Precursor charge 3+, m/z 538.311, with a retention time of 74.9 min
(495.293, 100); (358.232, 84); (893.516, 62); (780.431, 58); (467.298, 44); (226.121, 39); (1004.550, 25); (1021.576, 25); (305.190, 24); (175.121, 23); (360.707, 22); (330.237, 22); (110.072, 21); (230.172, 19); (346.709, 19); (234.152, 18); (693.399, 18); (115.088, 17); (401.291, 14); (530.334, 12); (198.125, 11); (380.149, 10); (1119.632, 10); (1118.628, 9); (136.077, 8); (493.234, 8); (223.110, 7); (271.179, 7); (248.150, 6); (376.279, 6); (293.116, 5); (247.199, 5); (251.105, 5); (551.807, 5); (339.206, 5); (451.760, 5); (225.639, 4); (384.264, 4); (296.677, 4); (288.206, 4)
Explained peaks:
* 175.121 = y1 +R
* 288.206 = y2 +I
* 401.291 = y3 +L
* 530.334 = y4 +E
* 693.399 = y5 +Y
* 780.431 = y6 +S
* 893.516 = y7 +L
* 1021.576 = y8 +Q
* 1118.628 = y9 +P
* 358.232 = b1 +(+229.16)-Q
* 495.293 = b2 +H
* 248.150 = b2²⁺
* 296.677 = b3²⁺ +P
* 360.707 = b4²⁺ +Q
* 271.179 = y2-NH3
* 384.264 = y3-NH3
* 1004.550 = y8-NH3
* 451.760 = b6-H2O²⁺
* 330.237 = a1
* 467.298 = a2
* 198.125 = int(PQ-CO)
* 223.110 = int(SY-CO)
* 226.121 = int(PQ)
* 251.105 = int(SY)
* 293.116 = int(YE)
* 339.206 = int(PQL)
* 380.149 = int(SYE)
* 493.234 = int(LSYE)
* 110.072 = imm(H)
* 136.077 = imm(Y)
* 230.172 = tag ion
* 1119.632 = y9 iso1
Proposed peptide: (+229.16)-QHPQLSYELIR [very strong]
Chemical formula: C70[13C]4H118N19[15N]O20; Calculated monoisotopic mass: 1611.8936 Da; Matched intensity: 88%; Backbone bonds with an ion: 10 of 10; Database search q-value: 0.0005; Species: Desulfitobacterium hafniense; Residues whose order the peaks leave open: none

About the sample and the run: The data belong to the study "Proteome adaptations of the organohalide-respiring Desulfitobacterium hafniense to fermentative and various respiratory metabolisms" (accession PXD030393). The sample material stems from Desulfitobacterium hafniense DCB-2. Digestion: trypsin. Fragmentation: HCD; instrument: Orbitrap Fusion Lumos.